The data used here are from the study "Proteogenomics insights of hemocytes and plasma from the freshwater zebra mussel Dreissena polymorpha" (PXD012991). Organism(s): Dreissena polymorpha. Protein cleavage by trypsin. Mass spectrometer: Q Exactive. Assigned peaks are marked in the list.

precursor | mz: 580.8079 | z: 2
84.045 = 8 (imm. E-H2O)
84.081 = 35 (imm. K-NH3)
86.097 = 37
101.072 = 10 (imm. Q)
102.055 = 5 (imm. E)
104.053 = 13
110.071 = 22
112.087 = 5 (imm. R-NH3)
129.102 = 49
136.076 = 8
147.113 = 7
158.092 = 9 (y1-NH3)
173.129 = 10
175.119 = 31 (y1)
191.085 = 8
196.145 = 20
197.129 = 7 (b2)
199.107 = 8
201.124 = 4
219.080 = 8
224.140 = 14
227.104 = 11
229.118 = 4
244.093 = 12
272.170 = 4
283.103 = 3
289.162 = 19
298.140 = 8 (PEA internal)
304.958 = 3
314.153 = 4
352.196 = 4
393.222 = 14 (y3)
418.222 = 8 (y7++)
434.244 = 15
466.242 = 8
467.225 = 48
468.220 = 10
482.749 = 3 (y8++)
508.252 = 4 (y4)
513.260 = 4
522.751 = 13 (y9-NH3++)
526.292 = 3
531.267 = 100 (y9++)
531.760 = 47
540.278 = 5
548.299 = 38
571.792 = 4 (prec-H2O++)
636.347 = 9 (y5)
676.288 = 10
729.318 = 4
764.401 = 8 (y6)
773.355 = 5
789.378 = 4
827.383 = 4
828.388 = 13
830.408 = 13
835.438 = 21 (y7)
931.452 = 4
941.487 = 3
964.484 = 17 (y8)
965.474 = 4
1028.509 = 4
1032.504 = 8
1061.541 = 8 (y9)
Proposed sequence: VPEAQKDAFR 99%
Modified residues: none | Calculated monoisotopic mass: 1159.5986 Da | Intensity explained: 38% | Protein match: ATP synthase subunit d, mitochondrial (DPMN_025155, A0A9D4LQS5) | Location: 20-29 | Observed mass: 1159.601 Da | Residues the ladder does not order: A8-F9